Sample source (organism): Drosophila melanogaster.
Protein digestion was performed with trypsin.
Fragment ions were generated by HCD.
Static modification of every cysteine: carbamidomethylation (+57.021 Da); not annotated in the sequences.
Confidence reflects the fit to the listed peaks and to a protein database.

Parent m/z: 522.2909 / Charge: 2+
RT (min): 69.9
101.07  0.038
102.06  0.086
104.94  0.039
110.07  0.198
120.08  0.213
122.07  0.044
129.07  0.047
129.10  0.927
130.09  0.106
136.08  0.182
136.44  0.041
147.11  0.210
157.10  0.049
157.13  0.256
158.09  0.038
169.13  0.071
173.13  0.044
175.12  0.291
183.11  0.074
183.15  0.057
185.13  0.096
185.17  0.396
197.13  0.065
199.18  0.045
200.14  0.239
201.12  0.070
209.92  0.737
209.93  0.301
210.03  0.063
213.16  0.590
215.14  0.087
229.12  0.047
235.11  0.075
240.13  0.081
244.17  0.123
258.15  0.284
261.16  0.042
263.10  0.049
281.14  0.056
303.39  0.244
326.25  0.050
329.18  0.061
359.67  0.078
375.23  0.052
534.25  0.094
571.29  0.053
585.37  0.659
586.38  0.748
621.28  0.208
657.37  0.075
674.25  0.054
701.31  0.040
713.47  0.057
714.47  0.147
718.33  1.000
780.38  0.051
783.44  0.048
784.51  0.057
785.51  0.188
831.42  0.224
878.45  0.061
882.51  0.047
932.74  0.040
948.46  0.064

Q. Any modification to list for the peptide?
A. None to report.

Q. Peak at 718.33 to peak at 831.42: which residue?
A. The peaks are 113.09 apart, matching leucine or isoleucine (L/I) with residue mass 113.08.

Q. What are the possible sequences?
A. {"VLLPSQACR": "99%"}

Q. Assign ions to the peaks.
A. y1 (175.12); y4 (534.25); y5 (621.28); y6 (718.33); y6++ (359.67); y7 (831.42); b2 (213.16); b3 (326.25); y1-NH3 (158.09); y6-NH3 (701.31); a2 (185.17); Imm-Q (101.07)
Probable co-eluting peptide: SGLAKPLLSR [z=2] - b3 (258.15); b4 (329.18); y3 (375.23); y5 (585.37); y6 (713.47); y7 (784.51)